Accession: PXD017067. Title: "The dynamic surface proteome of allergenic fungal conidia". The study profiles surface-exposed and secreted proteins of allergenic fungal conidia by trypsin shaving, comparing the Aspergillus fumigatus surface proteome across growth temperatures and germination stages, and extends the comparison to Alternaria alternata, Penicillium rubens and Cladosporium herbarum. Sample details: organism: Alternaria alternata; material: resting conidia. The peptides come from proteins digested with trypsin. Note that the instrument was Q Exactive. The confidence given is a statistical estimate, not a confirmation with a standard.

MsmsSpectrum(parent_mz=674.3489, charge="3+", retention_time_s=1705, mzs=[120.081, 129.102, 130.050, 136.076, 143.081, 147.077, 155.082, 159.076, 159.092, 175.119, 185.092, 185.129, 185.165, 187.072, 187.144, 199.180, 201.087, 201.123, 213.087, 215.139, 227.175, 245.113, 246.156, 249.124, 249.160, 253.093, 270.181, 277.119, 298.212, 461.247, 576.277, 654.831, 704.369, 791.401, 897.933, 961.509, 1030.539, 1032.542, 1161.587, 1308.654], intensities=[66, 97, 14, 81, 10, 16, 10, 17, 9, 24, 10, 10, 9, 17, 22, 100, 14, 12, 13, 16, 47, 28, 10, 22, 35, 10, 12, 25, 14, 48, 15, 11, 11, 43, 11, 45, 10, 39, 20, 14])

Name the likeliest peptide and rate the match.
1) IIAAGTGEFEAGISKDGQTR (almost certain, 99%)

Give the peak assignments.
m/z 120.081: imm. F
m/z 143.081: int AA
m/z 159.076: int GT
m/z 175.119: y(1)
m/z 185.129: int IA
m/z 187.072: int GE
m/z 199.180: a(2)
m/z 201.087: int EA
m/z 201.123: int IS
m/z 227.175: b(2)
m/z 249.124: int EF-CO
m/z 277.119: int EF
m/z 298.212: b(3)
m/z 461.247: y(4)
m/z 576.277: y(5)
m/z 654.831: y(12) 2+
m/z 704.369: y(6)
m/z 791.401: y(7)
m/z 897.933: y(18) 2+
m/z 961.509: y(9)
m/z 1032.542: y(10)
m/z 1161.587: y(11)
m/z 1308.654: y(12)

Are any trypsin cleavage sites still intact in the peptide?
missed=1; after K15.

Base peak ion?
At m/z 199.180 the ion is a(2), which denotes the first 2 residues (II), charge 1+, minus CO.

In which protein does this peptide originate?
Elongation factor 1-alpha (AA0117_g7114, A0A177DU31, Alternaria alternata), residues 115 to 134 (not unique: other genes encoding it, 13).

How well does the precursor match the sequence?
theoretical_mz=674.3481; error=+1.2 ppm.